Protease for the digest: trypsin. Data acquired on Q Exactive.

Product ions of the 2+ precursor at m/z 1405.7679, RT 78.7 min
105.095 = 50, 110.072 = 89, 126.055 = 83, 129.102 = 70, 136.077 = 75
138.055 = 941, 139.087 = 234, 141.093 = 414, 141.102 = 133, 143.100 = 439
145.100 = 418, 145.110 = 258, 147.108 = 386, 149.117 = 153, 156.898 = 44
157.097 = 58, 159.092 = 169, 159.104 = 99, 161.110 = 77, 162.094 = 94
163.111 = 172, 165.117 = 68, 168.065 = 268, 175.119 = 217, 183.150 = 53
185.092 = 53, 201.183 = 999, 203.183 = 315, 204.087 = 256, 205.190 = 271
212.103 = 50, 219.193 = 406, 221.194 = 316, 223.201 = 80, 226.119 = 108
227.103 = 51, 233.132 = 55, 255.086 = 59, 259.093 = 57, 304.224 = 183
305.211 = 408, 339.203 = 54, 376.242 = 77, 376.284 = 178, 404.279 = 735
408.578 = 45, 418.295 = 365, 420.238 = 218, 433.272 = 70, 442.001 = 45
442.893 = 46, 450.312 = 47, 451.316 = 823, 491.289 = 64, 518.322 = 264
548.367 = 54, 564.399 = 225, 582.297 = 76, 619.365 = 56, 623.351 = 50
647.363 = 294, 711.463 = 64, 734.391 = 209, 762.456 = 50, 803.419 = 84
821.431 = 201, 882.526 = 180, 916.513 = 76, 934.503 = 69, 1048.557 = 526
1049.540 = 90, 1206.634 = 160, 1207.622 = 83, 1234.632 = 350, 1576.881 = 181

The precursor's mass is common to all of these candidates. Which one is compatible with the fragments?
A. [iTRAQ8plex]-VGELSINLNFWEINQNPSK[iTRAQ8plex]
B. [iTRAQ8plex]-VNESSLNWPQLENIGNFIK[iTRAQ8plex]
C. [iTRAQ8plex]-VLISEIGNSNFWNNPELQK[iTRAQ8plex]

Candidate B.

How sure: very strong, 99%
Ion assignments: 159.092 is imm W, 305.211 is intact tag, 339.203 is internal PQL, 376.284 is a1, 404.279 is b1, 451.316 is y1, 518.322 is b2, 564.399 is y2, 619.365 is a3, 647.363 is b3, 711.463 is y3, 734.391 is b4, 803.419 is b5-H2O, 821.431 is b5, 882.526 is y5, 916.513 is b6-H2O, 934.503 is b6, 1048.557 is b7, 1206.634 is a8, 1234.632 is b8, 1576.881 is y11